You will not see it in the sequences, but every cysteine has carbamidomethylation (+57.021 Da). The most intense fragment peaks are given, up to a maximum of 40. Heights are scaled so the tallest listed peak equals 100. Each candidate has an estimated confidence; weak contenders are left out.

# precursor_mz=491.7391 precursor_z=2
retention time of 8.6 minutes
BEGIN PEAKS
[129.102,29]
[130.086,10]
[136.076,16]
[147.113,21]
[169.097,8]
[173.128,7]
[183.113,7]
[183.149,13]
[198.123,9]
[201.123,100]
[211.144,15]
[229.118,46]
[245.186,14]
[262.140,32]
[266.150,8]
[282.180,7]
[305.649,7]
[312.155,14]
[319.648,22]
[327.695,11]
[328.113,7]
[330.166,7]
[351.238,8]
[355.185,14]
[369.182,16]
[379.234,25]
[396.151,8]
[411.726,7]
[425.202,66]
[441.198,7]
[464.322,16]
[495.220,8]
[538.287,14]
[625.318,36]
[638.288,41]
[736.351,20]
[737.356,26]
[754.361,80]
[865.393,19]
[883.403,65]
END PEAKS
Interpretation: VEESIYDK
Match probability: 99%
PTMs: none
Elemental formula: C43H67N9O17
Calculated mass: 981.4655 Da
Explained intensity: 63%
Cleavages seen: 7 of 7
Protein: Potassium-activated aldehyde dehydrogenase, mitochondrial (ALD4, P46367)
Residues: 332-339
Protein's organism: Saccharomyces cerevisiae
Observed mass: 981.464 Da
Stretches of unproven order: none
Ion assignments: y1-H2O = 129.102, y1-NH3 = 130.086, immonium Y = 136.076, y1 = 147.113, a2 = 201.123, b2 = 229.118, y2 = 262.140, a3 = 330.166, y3 = 425.202, y4 = 538.287, y5 = 625.318, y6-H2O = 736.351, y6 = 754.361, y7-H2O = 865.393, y7 = 883.403

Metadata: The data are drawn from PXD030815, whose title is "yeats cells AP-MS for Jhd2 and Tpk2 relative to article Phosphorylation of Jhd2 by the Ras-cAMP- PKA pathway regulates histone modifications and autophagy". The analysed material came from Saccharomyces cerevisiae. The sample was digested using trypsin. Spectra were recorded on Q Exactive HF using HCD fragmentation.